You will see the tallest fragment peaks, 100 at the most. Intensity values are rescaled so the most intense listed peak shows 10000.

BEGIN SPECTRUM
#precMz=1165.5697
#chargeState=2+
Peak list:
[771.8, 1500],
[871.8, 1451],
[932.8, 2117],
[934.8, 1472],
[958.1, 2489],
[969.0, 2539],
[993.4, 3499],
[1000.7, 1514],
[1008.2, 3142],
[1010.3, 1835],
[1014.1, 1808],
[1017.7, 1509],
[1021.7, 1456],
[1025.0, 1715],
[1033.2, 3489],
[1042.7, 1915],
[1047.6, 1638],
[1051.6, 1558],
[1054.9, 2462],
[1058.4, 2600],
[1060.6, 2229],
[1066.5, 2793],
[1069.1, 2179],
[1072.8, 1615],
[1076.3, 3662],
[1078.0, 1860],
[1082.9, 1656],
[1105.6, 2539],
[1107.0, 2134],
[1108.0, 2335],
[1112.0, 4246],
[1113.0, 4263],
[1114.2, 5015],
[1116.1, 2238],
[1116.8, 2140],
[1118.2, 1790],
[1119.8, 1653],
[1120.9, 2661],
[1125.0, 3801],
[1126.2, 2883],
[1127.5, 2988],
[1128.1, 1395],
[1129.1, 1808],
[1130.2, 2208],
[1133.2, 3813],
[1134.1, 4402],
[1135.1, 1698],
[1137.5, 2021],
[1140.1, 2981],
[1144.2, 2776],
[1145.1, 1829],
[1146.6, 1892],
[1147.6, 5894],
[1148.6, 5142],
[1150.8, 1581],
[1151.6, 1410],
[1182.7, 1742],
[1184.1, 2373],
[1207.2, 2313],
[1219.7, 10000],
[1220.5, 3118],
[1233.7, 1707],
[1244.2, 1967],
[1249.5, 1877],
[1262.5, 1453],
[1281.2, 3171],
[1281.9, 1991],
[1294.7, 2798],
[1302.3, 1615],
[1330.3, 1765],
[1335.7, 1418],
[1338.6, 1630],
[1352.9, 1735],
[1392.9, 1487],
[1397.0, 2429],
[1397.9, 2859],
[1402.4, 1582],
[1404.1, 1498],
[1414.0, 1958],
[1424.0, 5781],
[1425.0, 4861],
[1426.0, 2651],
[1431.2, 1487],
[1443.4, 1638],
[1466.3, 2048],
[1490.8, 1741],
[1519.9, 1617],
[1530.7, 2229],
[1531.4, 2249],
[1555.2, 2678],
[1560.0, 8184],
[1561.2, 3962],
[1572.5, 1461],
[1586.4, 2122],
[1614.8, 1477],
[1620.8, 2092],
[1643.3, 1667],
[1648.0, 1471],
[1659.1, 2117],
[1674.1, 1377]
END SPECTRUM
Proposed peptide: GAM[+15.9949]GIILVYDVTDESSFNNIR [low] / GAM[+15.9949]GILLVYDVTDESSFNNIR [low]
Precursor neutral mass: 2329.125 Da
Labelled peaks for the leading candidate: y13 = 1560.0; y13+i = 1561.2; y10 = 1182.7

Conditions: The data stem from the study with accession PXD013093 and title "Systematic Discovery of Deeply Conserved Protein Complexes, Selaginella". Origin (species): Selaginella moellendorffii. Sample conditions: run type: fraction series; material: green tissue; extract: native protein extract, size exclusion chromatography; fraction: SEC fraction 06. Proteins were cut into peptides with trypsin. Mass spectrometer: Orbitrap Fusion Lumos. Expect fragment mass errors of up to 0.5 m/z.